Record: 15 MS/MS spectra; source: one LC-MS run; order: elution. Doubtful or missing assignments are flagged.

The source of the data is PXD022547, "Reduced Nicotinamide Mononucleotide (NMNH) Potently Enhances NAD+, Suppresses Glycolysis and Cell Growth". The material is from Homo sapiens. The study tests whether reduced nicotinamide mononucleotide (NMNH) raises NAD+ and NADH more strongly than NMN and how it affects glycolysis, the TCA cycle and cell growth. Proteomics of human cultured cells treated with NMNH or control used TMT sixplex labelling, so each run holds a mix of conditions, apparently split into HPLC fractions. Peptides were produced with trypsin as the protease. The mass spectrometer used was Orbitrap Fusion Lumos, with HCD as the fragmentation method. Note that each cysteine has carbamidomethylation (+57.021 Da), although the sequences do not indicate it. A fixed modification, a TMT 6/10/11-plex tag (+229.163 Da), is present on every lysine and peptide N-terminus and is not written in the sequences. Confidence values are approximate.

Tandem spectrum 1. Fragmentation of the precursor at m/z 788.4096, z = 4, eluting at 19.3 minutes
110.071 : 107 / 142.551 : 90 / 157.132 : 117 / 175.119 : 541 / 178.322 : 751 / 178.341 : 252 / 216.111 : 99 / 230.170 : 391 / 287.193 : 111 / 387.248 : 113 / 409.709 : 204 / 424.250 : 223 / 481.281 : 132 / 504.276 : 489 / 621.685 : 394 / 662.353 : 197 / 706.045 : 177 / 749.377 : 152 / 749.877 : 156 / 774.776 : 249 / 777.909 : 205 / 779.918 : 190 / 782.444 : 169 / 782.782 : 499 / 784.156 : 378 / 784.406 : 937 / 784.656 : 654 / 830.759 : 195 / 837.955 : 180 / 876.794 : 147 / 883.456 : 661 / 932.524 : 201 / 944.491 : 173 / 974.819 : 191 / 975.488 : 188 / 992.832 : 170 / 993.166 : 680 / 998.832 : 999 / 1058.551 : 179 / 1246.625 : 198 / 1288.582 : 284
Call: GHTHSSAEHDKNQSAKEDVTER
Match probability: 0.80
Other possibilities: anything else, probability 0.20
Assigned peaks: imm H at 110.071 | y1 at 175.119 | cleaved tag at 230.170 | b1 at 287.193 | b6-H2O++ at 409.709 | b2 at 424.250 | y4 at 504.276 | y12+++ at 621.685 | b4 at 662.353 | b5 at 749.377 | p-NH3++++ at 784.156 | p-NH3++++ iso1 at 784.406 | p-NH3++++ iso2 at 784.656 | b13++ at 944.491 | b21+++ at 992.832 | y9-NH3 at 1246.625 | b10 at 1288.582

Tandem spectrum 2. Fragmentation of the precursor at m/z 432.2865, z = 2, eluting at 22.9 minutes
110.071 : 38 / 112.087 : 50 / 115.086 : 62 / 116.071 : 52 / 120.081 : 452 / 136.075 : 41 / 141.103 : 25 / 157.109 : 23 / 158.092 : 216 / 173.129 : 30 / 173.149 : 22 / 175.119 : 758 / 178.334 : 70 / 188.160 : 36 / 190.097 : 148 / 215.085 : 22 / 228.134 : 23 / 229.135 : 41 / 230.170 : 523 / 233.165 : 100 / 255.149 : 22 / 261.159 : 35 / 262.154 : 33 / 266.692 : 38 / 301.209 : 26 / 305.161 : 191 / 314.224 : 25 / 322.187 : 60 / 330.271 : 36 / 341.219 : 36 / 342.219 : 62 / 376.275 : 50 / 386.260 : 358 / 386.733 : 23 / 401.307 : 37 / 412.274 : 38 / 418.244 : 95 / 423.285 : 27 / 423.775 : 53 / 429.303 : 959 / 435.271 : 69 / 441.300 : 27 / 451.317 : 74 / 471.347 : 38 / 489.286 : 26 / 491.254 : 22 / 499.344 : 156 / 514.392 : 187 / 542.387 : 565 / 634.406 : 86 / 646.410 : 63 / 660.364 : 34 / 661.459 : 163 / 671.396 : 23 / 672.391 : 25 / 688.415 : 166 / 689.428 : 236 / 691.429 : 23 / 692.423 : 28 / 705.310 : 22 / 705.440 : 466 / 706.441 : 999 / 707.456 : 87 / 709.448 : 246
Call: unknown

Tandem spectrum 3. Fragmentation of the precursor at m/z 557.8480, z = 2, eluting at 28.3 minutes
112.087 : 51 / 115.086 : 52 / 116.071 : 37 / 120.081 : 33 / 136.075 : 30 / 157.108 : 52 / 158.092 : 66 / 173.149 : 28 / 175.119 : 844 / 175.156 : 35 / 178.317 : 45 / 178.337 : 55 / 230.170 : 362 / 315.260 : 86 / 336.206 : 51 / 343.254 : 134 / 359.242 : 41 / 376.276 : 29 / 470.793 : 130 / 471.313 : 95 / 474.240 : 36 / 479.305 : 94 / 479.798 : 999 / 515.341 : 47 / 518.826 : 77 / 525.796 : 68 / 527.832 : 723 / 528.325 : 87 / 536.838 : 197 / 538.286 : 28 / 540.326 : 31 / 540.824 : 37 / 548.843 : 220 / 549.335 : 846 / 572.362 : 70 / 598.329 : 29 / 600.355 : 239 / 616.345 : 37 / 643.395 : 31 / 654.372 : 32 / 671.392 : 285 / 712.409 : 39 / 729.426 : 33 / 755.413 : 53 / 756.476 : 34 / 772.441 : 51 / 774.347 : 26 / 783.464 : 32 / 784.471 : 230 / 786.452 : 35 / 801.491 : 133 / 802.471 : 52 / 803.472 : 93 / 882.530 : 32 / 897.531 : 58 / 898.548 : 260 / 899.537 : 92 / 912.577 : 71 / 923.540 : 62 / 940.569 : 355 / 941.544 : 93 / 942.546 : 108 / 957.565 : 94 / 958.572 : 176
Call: LQEALRR
Match probability: 0.50
Other possibilities: anything else, probability 0.50
Assigned peaks: imm R-NH3 at 112.087 | y1-H2O at 157.108 | y1-NH3 at 158.092 | y1 at 175.119 | cleaved tag at 230.170 | a1 at 315.260 | b1 at 343.254 | b6++ at 470.793 | b2 at 471.313 | y4 at 515.341 | p-H2O++ at 548.843 | p-NH3++ at 549.335 | a3 at 572.362 | b3 at 600.355 | a4 at 643.395 | b4-NH3 at 654.372 | b4 at 671.392 | y6-NH3 at 755.413 | a5 at 756.476 | y6 at 772.441 | b5 at 784.471 | a6 at 912.577 | b6 at 940.569

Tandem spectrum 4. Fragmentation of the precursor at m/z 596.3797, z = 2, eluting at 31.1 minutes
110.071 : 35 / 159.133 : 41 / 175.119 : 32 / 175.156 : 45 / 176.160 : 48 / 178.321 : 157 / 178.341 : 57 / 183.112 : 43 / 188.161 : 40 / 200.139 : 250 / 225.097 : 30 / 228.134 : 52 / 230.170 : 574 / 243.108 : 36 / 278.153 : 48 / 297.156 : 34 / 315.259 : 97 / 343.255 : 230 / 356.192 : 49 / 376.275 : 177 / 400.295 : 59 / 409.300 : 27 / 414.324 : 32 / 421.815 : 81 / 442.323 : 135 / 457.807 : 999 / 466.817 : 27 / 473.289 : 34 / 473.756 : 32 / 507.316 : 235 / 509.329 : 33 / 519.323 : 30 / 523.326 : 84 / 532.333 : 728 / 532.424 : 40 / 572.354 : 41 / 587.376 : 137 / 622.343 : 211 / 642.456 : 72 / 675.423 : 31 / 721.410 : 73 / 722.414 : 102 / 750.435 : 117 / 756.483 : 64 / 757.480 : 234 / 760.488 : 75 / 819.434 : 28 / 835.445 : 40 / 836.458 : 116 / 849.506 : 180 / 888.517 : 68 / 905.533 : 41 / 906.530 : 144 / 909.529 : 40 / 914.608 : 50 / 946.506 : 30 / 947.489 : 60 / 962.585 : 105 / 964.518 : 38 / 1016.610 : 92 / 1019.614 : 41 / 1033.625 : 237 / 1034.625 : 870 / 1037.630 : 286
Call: no reliable match

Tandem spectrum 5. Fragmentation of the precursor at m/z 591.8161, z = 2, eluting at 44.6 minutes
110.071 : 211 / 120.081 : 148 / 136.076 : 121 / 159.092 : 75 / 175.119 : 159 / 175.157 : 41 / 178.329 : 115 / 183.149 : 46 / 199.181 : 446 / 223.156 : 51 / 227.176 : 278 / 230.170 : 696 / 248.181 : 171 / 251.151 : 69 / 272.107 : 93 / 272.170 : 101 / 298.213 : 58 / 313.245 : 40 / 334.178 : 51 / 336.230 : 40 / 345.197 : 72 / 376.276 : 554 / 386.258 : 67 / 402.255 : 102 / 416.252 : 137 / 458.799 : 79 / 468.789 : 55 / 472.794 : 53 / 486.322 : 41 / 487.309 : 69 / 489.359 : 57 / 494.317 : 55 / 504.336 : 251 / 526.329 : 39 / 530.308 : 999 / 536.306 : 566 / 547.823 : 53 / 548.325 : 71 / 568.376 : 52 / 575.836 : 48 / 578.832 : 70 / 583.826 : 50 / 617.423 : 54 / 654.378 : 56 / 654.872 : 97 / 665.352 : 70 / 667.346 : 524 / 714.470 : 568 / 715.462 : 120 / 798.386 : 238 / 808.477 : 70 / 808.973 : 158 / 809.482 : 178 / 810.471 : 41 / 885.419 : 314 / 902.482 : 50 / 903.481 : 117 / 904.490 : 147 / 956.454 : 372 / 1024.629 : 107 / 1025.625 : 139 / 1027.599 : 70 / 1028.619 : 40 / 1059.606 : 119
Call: unidentified

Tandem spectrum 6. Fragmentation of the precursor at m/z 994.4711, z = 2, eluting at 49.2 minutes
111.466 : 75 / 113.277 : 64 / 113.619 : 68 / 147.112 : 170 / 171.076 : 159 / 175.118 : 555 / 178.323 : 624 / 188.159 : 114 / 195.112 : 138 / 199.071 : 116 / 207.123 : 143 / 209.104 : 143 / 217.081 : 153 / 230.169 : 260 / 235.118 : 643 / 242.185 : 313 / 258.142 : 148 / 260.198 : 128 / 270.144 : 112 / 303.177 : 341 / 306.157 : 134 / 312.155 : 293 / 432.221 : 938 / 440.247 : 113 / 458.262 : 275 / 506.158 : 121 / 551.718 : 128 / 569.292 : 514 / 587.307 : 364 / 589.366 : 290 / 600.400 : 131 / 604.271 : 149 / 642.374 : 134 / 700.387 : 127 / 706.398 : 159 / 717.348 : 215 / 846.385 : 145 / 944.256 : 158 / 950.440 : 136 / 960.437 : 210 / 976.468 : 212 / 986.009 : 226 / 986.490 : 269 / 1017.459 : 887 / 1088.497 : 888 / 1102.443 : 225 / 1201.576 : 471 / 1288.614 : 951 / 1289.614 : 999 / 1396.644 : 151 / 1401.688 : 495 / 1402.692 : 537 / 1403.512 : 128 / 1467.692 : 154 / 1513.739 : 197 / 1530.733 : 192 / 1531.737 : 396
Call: unknown

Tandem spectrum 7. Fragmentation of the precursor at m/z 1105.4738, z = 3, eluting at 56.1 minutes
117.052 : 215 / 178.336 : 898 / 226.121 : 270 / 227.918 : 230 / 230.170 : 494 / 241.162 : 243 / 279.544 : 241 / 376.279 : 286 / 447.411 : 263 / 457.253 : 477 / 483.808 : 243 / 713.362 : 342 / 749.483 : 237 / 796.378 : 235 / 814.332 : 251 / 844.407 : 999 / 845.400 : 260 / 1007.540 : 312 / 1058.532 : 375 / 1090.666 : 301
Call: no peptide assigned

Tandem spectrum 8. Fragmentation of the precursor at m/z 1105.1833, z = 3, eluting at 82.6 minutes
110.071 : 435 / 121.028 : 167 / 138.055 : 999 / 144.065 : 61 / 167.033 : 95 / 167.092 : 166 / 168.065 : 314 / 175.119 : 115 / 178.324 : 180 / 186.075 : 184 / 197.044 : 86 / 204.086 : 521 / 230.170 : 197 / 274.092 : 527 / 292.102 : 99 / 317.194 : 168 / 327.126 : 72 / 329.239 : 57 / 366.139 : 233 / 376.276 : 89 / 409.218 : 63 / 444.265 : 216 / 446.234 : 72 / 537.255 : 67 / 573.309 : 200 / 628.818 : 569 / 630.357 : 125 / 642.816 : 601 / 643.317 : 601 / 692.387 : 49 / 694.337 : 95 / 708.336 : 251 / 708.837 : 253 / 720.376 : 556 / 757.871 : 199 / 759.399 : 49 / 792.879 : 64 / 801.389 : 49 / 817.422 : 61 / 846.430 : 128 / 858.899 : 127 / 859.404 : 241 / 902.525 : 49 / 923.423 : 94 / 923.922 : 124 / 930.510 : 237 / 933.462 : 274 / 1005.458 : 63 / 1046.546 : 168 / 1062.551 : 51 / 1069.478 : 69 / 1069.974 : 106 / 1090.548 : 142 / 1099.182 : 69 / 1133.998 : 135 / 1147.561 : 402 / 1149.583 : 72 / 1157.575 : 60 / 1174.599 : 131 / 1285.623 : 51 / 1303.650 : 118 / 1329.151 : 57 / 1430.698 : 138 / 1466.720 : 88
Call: unassigned
A peptide near this m/z would explain some peaks: VDEFPLCGHMVSDEYEQLSSEALEAAR/3 at m/z 1104.52, with y1 at 175.119 | y3 at 317.194 | b2 at 444.265 | y4 at 446.234 | b3 at 573.309 | y6 at 630.357 | b4 at 720.376 | y7 at 759.399 | y8 at 846.430 | b6 at 930.510 | y9 at 933.462 | y10 at 1046.546 | b7 at 1090.548 | b8 at 1147.561 | y11 at 1174.599 | y12 at 1303.650 | y13 at 1466.720

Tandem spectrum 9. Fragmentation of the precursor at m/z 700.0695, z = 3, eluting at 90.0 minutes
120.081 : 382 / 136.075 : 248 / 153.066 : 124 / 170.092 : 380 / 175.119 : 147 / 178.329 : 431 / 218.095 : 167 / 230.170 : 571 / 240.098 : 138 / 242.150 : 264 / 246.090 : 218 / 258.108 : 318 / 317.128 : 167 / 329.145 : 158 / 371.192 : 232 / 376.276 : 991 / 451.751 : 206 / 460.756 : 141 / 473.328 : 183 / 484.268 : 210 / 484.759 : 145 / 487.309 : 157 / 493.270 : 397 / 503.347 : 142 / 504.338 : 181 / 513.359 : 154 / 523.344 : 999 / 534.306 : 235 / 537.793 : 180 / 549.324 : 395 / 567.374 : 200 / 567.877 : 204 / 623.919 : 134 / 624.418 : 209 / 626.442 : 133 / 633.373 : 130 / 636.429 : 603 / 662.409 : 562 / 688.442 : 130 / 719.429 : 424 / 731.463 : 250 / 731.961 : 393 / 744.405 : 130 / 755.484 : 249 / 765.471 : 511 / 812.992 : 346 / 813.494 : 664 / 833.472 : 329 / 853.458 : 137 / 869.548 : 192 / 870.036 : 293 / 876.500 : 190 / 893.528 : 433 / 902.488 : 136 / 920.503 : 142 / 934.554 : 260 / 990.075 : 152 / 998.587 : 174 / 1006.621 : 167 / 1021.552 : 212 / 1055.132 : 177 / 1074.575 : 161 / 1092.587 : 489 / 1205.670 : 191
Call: unidentified

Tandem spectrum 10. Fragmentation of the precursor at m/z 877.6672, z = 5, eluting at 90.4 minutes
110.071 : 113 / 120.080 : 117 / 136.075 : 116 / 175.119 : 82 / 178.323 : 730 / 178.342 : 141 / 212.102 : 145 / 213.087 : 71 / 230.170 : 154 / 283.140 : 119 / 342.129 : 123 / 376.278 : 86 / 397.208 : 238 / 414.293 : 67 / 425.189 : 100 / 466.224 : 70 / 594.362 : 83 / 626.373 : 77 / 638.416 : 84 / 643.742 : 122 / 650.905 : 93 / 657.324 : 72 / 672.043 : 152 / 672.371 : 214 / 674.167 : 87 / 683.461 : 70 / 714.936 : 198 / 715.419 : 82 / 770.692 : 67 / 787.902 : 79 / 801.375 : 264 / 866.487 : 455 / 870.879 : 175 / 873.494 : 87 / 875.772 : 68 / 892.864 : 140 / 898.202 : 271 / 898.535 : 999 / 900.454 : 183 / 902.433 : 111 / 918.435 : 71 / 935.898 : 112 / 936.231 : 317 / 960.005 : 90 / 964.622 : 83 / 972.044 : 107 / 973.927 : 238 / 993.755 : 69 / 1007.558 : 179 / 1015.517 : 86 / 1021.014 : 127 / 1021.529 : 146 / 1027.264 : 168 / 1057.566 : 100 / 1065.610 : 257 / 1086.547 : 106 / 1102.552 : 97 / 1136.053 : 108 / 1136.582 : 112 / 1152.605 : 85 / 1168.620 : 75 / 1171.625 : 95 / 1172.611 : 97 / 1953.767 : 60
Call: unknown

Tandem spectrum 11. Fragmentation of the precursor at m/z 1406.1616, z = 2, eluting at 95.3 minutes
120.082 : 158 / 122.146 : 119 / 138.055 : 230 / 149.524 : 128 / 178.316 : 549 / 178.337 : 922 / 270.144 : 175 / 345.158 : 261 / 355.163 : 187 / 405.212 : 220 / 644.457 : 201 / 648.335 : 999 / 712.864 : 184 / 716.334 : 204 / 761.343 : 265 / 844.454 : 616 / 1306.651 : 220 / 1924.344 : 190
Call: no reliable match

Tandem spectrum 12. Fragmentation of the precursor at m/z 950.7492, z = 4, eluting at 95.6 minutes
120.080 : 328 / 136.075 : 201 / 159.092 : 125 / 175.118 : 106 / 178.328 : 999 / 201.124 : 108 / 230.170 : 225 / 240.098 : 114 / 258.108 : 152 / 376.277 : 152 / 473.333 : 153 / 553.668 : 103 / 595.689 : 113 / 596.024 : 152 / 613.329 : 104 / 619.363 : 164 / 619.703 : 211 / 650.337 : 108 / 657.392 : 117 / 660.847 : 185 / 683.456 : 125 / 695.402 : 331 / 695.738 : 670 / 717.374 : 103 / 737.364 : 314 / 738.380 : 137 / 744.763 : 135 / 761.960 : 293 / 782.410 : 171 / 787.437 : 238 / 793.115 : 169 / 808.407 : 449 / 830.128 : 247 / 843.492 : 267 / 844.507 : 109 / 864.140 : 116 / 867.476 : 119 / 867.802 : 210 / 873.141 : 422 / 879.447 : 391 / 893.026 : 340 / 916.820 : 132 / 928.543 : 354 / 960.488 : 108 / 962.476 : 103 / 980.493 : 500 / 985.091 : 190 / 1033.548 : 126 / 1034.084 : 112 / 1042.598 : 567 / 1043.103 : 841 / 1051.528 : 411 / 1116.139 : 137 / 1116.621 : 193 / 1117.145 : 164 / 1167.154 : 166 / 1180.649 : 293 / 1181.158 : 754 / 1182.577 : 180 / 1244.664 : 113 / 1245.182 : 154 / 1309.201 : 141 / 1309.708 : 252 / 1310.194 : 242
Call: unknown

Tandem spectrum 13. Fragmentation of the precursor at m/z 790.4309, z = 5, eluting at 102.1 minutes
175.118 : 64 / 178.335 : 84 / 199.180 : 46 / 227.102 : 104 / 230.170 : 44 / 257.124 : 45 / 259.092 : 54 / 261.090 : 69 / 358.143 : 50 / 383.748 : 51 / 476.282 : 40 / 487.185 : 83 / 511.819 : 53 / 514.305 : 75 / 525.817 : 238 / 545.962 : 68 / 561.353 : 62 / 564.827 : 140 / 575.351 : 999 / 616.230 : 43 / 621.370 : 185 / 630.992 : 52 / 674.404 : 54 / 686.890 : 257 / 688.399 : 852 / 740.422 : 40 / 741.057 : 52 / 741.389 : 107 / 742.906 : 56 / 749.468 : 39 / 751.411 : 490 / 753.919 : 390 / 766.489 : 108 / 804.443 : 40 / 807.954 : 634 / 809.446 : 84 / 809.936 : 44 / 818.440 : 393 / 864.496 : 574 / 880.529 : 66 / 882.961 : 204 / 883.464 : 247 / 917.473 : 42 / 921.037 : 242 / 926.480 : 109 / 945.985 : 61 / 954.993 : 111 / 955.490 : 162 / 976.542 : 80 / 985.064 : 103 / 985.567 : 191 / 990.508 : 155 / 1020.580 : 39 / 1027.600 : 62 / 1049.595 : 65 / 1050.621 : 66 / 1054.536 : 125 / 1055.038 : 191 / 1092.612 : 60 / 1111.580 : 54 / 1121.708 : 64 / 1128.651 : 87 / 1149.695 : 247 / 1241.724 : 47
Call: GPRPVQSVVPEMEESGAQLLLEMLTFNPHKR
Match probability: 0.99
Assigned peaks: y1 at 175.118 | int(PE) at 227.102 | cleaved tag at 230.170 | int(GAQ) at 257.124 | int(EE) at 259.092 | int(EM) at 261.090 | int(PEM) at 358.143 | y4++ at 383.748 | b7++ at 476.282 | int(PEME) at 487.185 | y6++ at 514.305 | b8++ at 525.817 | y7++ at 564.827 | b9++ at 575.351 | int(PEMEE) at 616.230 | y8++ at 621.370 | y9++ at 686.890 | b11++ at 688.399 | y4-NH3 at 749.468 | y10++ at 751.411 | b12++ at 753.919 | y4 at 766.489 | y11++ at 807.954 | b13++ at 818.440 | y12++ at 864.496 | y5 at 880.529 | b14++ at 882.961 | b14++ iso1 at 883.464 | b15-H2O++ at 917.473 | y13++ at 921.037 | b15++ at 926.480 | b16-H2O++ at 945.985 | b16++ at 954.993 | b16++ iso1 at 955.490 | y14++ at 985.064 | y14++ iso1 at 985.567 | b17++ at 990.508 | y15++ at 1020.580 | y6 at 1027.600 | b8 at 1050.621 | b18++ at 1054.536 | b18++ iso1 at 1055.038 | y17++ at 1092.612 | y7 at 1128.651 | b9 at 1149.695 | y8 at 1241.724

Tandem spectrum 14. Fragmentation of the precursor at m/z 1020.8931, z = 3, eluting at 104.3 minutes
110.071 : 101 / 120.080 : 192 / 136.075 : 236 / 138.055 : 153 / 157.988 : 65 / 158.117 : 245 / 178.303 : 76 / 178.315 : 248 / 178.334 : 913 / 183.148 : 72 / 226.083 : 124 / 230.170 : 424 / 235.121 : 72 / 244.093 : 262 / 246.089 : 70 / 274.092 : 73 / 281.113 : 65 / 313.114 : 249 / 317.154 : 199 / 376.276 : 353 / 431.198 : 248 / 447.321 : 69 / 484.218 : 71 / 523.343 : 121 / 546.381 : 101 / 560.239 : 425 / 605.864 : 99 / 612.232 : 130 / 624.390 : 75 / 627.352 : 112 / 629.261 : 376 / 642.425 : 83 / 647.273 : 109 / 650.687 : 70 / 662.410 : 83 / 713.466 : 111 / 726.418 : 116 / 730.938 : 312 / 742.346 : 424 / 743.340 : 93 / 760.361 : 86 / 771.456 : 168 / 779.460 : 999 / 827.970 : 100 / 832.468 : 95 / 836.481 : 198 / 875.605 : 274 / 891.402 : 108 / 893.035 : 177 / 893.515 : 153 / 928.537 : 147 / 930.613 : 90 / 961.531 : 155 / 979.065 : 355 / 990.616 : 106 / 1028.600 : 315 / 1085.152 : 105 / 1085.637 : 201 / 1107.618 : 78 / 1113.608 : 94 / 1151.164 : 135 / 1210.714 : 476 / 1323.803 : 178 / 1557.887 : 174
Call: unassigned

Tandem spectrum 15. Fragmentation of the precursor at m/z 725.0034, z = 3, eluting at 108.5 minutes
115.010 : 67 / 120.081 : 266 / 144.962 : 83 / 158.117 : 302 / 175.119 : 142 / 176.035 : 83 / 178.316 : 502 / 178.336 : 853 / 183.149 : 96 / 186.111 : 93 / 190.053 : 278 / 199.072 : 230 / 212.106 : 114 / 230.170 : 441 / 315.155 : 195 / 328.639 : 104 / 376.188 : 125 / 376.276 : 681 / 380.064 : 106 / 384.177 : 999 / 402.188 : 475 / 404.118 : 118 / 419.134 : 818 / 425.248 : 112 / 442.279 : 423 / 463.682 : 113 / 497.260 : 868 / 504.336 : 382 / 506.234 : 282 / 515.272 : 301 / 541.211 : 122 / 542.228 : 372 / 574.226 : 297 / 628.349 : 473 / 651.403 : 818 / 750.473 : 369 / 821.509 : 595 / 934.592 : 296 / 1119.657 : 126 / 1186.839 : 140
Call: unknown